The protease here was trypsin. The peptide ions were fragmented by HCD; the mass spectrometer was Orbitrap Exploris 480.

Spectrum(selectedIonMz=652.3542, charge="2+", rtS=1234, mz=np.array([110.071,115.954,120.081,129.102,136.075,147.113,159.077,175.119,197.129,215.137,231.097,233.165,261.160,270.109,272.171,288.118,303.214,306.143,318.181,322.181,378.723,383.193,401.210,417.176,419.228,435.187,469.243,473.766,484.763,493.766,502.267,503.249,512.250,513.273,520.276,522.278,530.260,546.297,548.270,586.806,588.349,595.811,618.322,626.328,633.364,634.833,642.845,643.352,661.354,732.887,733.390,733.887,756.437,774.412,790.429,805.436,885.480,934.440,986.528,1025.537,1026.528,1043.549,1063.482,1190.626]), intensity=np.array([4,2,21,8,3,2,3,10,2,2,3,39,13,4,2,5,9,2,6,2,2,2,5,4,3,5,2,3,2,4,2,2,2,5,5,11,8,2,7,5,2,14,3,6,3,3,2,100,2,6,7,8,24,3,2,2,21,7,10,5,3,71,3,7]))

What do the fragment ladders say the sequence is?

The precursor ion at m/z 652.3542 carries charge 2+, so its neutral mass is 1302.694 Da.

y series (read from the C-terminus; start 19.018, water plus a proton):
y1 175.119: +156.101 = R
y2 303.214: +128.095 = K
y4 546.297: +243.083 = a gap (could be D + Q, or E + N, or G + W, in either order)
y5 643.352: +97.055 = P
y6 756.437: +113.085 = L/I
y7 885.480: +129.043 = E
y8 986.528: +101.048 = T
y9 1043.549: +57.021 = G
y10 1190.626: +147.077 = F
What is left from the last y ion to MH+: 113.08 = L/I

b series | from N-terminus | start H+ (1.007):
b2 261.160: +260.153 = a gap (could be F + L/I, in either order)
b3 318.181: +57.021 = G
b4 419.228: +101.047 = T
b5 548.270: +129.042 = E
b6 661.354: +113.084 = L/I

From these steps alone: LFGTELP[gap 243.083]KR. L is written for L/I.

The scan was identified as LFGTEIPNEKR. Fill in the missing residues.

- NE: calculated 243.086, observed 243.083
Calculated mass 1302.693 Da; observed 1302.694 Da.

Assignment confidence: 99%
Interpreted peaks: 175.119 [y1], 303.214 [y2], 546.297 [y4], 643.352 [y5], 322.181 [y5++], 756.437 [y6], 378.723 [y6++], 885.480 [y7], 986.528 [y8], 493.766 [y8++], 1043.549 [y9], 522.278 [y9++], 1190.626 [y10], 595.811 [y10++], 261.160 [b2], 318.181 [b3], 419.228 [b4], 548.270 [b5], 661.354 [b6], 626.328 [y5-NH3], 484.763 [y8-H2O++], 1025.537 [y9-H2O], 1026.528 [y9-NH3], 513.273 [y9-H2O++], 586.806 [y10-H2O++], 530.260 [b5-H2O], 233.165 [a2], 520.276 [a5], 633.364 [a6], 159.077 [GT internal], 231.097 [TE internal], 270.109 [GTE-H2O internal], 288.118 [GTE internal], 306.143 [FGT internal], 435.187 [FGTE internal], 469.243 [PNEK internal], 120.081 [immonium F]
Apparently also in the isolation window: AGLEGCGVVQESR [z=2] - 618.322 [y5], 774.412 [y7], 934.440 [y9], 1063.482 [y10]